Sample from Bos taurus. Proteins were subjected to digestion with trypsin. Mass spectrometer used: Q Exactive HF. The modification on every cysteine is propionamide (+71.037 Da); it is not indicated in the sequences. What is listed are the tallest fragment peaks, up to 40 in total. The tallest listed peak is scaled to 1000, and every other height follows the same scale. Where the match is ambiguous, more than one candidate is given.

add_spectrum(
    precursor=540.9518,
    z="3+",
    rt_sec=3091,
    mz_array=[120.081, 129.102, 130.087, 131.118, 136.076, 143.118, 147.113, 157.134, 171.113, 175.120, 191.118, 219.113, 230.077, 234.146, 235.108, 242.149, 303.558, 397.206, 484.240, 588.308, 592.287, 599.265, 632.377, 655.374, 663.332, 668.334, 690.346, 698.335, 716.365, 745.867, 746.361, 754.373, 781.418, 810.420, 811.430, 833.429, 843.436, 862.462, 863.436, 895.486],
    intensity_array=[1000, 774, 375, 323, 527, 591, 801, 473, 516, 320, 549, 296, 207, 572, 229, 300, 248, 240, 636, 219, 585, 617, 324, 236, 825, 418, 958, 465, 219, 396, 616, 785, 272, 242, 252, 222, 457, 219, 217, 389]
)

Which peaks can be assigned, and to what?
{"147.113": "y1", "234.146": "y2", "397.206": "y3", "484.240": "y4", "599.265": "y5", "698.335": "y6", "811.430": "y7", "690.346": "y11++", "754.373": "y12++", "242.149": "b2", "810.420": "b6", "129.102": "y1-H2O", "130.087": "y1-NH3", "745.867": "y12-NH3++", "136.076": "immonium Y"}

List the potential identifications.
LQERPWLVDSYSK [secure, 99%]
Likely co-fragmented peptide: KADIGVAMGIAGSDVSK [z=3] - b7 655.374, y7 663.332, y9 833.429, b9 843.436